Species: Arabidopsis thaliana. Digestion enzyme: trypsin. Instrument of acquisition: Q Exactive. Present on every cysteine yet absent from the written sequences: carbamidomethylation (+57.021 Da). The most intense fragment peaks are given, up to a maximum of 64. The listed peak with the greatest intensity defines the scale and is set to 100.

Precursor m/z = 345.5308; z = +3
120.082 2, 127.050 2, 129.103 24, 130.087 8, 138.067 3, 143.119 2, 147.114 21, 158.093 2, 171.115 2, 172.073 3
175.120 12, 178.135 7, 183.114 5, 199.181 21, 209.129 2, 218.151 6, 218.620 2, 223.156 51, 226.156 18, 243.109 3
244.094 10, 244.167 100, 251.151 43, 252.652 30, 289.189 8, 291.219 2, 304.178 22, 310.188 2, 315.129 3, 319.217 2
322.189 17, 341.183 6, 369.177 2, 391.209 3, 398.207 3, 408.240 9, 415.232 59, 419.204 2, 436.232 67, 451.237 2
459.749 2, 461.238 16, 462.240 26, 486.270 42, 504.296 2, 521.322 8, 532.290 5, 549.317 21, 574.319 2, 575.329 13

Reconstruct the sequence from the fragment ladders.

Given a precursor m/z of 345.5308 and a charge of 3+, the neutral mass equals 1033.571 Da.

y ions, from the C-terminus, starting at water plus a proton (19.018):
y1 147.114: +128.096 = K
y2 244.167: +97.053 = P
y4 415.232: +171.065 = tentatively G + N, order unknown
y5 486.270: +71.038 = A
MH+ minus the last y ion: 548.31 = a gap of unknown composition

Series: b; read from: N-terminus; start: a proton (1.007):
b2 251.151: +250.144 = tentatively H + L/I, order unknown
b3 322.189: +71.038 = A
b4 436.232: +114.043 = N
b5 549.317: +113.085 = L/I

These singly charged ions give only part of the sequence: <250.144>ANLA<171.065>PK. L is written for L/I.

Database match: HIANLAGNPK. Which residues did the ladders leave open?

250.144 Da is HI, whose residues add up to 250.143.
171.065 Da is GN, whose residues add up to 171.064.
Its calculated mass is 1033.567 Da, and the precursor gives 1033.571.

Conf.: almost certain
Labelled peaks: 129.103 y1-H2O+ | 130.087 y1-NH3+ | 147.114 y1+ | 172.073 int. GN | 218.620 b4++ | 223.156 a2+ | 226.156 y2-H2O+ | 243.109 int. AGN | 244.167 y2+ | 251.151 b2+ | 304.178 b3-H2O+ | 322.189 b3+ | 341.183 y3-NH3+ | 398.207 y4-NH3+ | 408.240 a4+ | 415.232 y4+ | 419.204 b4-NH3+ | 436.232 b4+ | 486.270 y5+ | 521.322 a5+ | 532.290 b5-NH3+ | 549.317 b5+